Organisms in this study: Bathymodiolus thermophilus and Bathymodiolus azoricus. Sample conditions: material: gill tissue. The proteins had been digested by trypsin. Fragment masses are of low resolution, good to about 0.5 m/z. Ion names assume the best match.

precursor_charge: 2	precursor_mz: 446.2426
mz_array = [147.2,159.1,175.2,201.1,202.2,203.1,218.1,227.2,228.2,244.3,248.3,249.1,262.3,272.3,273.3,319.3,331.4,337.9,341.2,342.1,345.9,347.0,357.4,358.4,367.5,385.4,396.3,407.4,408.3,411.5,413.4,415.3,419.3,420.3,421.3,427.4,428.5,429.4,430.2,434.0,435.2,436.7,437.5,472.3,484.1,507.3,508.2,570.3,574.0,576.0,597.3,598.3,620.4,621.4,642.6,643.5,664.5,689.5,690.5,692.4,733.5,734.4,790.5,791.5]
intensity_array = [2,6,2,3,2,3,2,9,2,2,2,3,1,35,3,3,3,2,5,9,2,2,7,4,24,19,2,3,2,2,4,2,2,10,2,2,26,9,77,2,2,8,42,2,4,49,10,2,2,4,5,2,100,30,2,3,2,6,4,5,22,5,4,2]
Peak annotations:
* 147.2 = y1+
* 319.3 = y3+
* 420.3 = y4+
* 507.3 = y5+
* 620.4 = y6+
* 733.5 = y7+
* 367.5 = y7++
* 790.5 = y8+
* 272.3 = b3+
* 385.4 = b4+
* 472.3 = b5+
* 357.4 = a4+
* 437.5 = p-H2O++
* 421.3 = y4+ iso1
* 508.2 = y5+ iso1
* 621.4 = y6+ iso1
* 734.4 = y7+ iso1
* 791.5 = y8+ iso1
Possible identities:
  TGILSTGDK (secure, 99%)
PTMs: none
Formula: C37H66N10O15
Mass error: -0.3 ppm
Bonds covered: 7 of 8
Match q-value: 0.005